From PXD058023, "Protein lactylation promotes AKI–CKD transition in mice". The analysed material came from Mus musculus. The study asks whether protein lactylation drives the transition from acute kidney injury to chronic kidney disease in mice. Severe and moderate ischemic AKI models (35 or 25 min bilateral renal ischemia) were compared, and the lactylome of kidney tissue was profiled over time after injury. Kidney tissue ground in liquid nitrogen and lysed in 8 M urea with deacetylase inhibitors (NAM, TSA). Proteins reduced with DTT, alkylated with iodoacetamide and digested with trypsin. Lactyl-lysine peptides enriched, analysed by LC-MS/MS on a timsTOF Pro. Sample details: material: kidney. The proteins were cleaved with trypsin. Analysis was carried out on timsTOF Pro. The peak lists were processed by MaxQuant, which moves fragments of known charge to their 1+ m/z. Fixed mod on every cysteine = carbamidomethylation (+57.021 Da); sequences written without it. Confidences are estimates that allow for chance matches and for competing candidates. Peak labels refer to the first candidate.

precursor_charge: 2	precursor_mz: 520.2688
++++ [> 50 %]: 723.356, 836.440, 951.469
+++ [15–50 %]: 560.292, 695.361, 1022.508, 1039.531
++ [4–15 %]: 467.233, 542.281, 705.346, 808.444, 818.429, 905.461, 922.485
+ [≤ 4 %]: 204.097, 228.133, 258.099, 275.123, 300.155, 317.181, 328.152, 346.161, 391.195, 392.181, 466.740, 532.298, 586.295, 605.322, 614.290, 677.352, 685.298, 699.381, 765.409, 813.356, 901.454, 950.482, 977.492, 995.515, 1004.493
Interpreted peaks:
723.356: b5
836.440: b6
560.292: b4
1039.531: prec
695.361: a5
808.444: a6
705.346: b5-H2O
542.281: b4-H2O
922.485: a7
467.233: b7-NH3^2
818.429: b6-H2O
275.123: b2
532.298: a4
317.181: y3
346.161: b3
586.295: internal HAK[+86.0368]Y
950.482: b7
391.195: internal YLN
677.352: y5-NH3
328.152: b3-H2O
204.097: y2
300.155: y3-NH3
466.740: b7-H2O^2
765.409: y6
228.133: internal LN
Peptide candidates:
1. HHAK[+86.0368]YLNA [0.90]
Calculated mass: 1038.5247 Da
Matched intensity: 73%
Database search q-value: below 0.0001
Protein match: S-formylglutathione hydrolase (Esd, Q9R0P3)
Position in protein: 275-282
Taxon: Mus musculus
Precursor neutral mass: 1038.523 Da